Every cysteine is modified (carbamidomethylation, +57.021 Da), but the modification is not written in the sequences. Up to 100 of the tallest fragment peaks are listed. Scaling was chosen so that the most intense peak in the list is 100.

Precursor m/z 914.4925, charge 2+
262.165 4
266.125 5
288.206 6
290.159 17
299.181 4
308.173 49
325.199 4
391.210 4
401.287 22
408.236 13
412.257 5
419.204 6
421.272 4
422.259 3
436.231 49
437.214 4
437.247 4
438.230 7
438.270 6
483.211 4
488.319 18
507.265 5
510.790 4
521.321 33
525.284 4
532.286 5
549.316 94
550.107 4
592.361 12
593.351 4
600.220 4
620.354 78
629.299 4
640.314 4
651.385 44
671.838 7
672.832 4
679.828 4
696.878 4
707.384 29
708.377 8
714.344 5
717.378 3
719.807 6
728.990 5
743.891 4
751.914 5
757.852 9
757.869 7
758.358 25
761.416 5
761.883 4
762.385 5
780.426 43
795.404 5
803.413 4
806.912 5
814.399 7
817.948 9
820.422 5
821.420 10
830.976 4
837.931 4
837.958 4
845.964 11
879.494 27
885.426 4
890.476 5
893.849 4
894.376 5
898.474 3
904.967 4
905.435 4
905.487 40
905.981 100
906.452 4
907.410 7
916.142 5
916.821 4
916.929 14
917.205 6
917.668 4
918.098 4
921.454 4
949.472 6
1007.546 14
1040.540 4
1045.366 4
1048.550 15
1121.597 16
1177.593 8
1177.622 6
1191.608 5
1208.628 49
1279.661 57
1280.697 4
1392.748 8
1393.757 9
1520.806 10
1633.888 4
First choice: HGIQLASNQVEYSLLR
ID confidence: very high
Mods: none
Calculated monoisotopic mass: 1826.9639 Da
Matched intensity: 74%
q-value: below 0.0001
Measured neutral mass: 1826.970 Da
Order taken from the database: L15-R16
Peaks accounted for: y2 (288.206), y3 (401.287), y4 (488.319), y5 (651.385), y6 (780.426), y7 (879.494), y8 (1007.546), y9 (1121.597), y10 (1208.628), y11 (1279.661), y12 (1392.748), y12(2+) (696.878), y13 (1520.806), y14 (1633.888), y15(2+) (845.964), b3 (308.173), b4 (436.231), b5 (549.316), b6 (620.354), b7 (707.384), b8 (821.420), b9 (949.472), b10 (1048.550), b11 (1177.593), b13(2+) (714.344), y10-NH3 (1191.608), b3-H2O (290.159), b4-NH3 (419.204), b5-NH3 (532.286), b8-H2O (803.413), b14-H2O(2+) (761.883), b14-NH3(2+) (762.385), a4 (408.236), a5 (521.321), precursor-H2O(2+) (905.487), precursor-NH3(2+) (905.981), int GIQL (412.257), y12 iso1 (1393.757)

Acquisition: The sample analysed here came from Adineta vaga. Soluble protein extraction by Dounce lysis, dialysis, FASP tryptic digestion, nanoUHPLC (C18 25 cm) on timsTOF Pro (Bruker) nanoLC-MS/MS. Recorded for this sample: material: whole animal soluble protein extract. Protease: trypsin. Data were collected on timsTOF Pro.